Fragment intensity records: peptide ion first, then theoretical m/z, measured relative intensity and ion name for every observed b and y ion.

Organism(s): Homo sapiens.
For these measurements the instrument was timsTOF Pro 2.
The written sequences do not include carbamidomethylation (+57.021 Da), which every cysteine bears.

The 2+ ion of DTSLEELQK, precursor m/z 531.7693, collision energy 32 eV
388.2554(67.0) y3|517.2980(29.9) y4|646.3406(45.9) y5|675.2832(35.1) b6|759.4247(12.4) y6|846.4567(100.0) y7|947.5044(34.5) y8

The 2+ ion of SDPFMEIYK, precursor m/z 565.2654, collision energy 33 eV
310.1761(32.3) y2|423.2602(38.0) y3|552.3028(60.7) y4|578.2279(29.1) b5|683.3433(48.1) y5|707.2705(32.9) b6|830.4117(100.0) y6|927.4645(53.2) y7

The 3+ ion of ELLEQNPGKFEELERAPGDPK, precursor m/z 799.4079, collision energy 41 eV
244.1656(48.6) y2|356.2180(30.3) b3|485.2606(62.7) b4|513.2667(62.0) y5|727.3621(40.8) b6|740.4050(30.3) y7|835.4308(40.1) y15^2|869.4476(28.2) y8|892.4523(47.2) y16^2|906.9600(52.8) b15^2
956.4816(84.5) y17^2|1019.5156(27.5) b18^2|1021.0029(62.0) y18^2|1077.0291(55.6) b19^2|1077.5449(100.0) y19^2|1125.5555(43.7) b20^2

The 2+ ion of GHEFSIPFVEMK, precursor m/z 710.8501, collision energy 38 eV
278.1533(60.2) y2|324.1302(60.2) b3|407.1959(58.7) y3|471.1987(45.7) b4|558.2307(31.9) b5|671.3148(20.3) b6|750.3855(100.0) y6|863.4695(23.2) y7|915.4359(25.4) b8|950.5016(55.1) y8
1097.5699(47.1) y9|1226.6125(27.5) y10

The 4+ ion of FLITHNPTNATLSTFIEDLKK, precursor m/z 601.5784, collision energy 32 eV
497.2844(54.3) y8^2|612.3504(46.4) b5|632.3614(100.0) y5|726.3933(37.1) b6|745.4454(25.8) y6|892.5139(35.8) y7|993.5615(36.4) y8|1038.5367(43.7) b9|1080.5935(31.8) y9|1193.6776(37.7) y10
1294.7253(18.5) y11

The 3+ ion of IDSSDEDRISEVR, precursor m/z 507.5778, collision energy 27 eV
229.1183(52.7) b2|274.1874(26.6) y2|316.1503(36.5) b3|437.7407(35.3) y7^2|502.2620(39.0) y8^2|559.7755(32.8) y9^2|603.2914(37.4) y10^2|603.3461(25.3) y5|646.8075(100.0) y11^2|647.2519(39.4) b6
704.3210(68.9) y12^2